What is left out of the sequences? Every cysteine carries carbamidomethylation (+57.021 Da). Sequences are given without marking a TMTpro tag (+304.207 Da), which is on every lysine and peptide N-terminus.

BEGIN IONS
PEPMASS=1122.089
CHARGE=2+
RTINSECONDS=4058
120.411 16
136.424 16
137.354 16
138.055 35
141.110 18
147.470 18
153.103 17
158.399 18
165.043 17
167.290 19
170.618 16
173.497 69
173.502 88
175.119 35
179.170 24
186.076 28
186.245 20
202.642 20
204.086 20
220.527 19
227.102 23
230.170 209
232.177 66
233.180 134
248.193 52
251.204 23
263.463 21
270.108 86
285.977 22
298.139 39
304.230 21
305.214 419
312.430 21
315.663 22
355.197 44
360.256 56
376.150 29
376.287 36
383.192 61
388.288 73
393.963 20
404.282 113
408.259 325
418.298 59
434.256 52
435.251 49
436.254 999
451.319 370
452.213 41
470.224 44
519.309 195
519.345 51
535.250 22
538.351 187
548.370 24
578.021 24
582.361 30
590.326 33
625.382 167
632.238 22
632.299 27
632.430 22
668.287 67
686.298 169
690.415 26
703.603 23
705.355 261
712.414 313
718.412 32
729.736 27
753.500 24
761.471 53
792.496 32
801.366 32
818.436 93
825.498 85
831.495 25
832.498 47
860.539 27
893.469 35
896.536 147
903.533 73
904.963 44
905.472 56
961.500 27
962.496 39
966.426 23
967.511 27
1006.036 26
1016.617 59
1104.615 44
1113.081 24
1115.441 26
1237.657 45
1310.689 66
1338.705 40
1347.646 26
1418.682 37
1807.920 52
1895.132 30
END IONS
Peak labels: b1 = 436.254; whole tag = 305.214; y1 = 451.319; a1 = 408.259; y4 = 712.414; b4 = 705.355; y2 = 538.351; y3 = 625.382; y6 = 896.536; b5 = 818.436; int. PGD = 270.108; y5 = 825.498; int. PGDL = 383.192; b6 = 905.472; y15 = 1807.920; y9 = 1237.657; y8-H2O = 1104.615; int. PGDLS = 470.224; y10 = 1338.705; int. PEA = 298.139; b11 = 1418.682; b3 = 590.326; b10 = 1347.646; p-H2O++ = 1113.081; int. PE = 227.102
Match: MPGDLSTDPEALSSSK [confident]
Molecular formula: C83[13C]14H161N19[15N]4O34S
Calculated mass: 2242.1648 Da
Explained intensity: 56%
Cleavages seen: 12 of 15
Residues whose order the peaks leave open: P2-G3, D8-E10

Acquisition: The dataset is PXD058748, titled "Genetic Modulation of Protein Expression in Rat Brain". Sample source (organism): Rattus norvegicus. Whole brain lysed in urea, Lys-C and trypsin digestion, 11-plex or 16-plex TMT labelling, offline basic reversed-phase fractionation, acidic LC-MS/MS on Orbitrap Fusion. Sample details: material: whole brain. Cleavage enzyme: trypsin. MS2 spectra: HCD, acquired on Orbitrap Fusion.